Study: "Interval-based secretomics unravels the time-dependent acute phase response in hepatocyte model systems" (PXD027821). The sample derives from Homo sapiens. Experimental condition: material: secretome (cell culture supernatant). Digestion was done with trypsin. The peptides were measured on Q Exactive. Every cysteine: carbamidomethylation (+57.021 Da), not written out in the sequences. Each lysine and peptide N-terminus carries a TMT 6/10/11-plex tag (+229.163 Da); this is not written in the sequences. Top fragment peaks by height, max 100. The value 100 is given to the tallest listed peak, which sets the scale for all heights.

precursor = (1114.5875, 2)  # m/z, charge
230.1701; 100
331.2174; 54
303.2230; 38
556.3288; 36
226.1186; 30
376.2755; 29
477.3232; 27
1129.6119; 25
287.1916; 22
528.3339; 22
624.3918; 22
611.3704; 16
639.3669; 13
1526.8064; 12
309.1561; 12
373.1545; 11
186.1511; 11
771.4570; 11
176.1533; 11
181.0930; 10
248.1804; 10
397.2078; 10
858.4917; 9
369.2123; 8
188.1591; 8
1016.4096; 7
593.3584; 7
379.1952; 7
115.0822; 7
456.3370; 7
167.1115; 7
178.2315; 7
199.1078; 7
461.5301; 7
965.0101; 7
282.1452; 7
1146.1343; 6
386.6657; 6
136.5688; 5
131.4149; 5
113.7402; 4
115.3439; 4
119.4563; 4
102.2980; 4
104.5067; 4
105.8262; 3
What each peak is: [(199.11, "internal PT"), (226.12, "internal PQ"), (230.17, "cleaved tag"), (303.22, "a1"), (331.22, "b1"), (373.15, "internal PQM[Oxidation]"), (376.28, "y1"), (397.21, "internal PPTT"), (477.32, "y2"), (528.33, "a3"), (556.33, "b3"), (624.39, "y3"), (639.37, "b4-CH4SO"), (771.46, "y4"), (858.49, "y5"), (1129.61, "y8")]
Match: TPQM[Oxidation]PPTTPSSSFFTK (firm)
Modifications: oxidation on M4
Molecular formula: C95[13C]8H160N20[15N]2O30S
Calculated mass: 2227.1601 Da
Share of listed intensity explained: 65%
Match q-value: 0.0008
Protein match: Gamma-interferon-inducible protein 16 (IFI16, Q16666)
Taxon: Homo sapiens
Stretches of unproven order: P2-Q3, M4-T8, P9-S11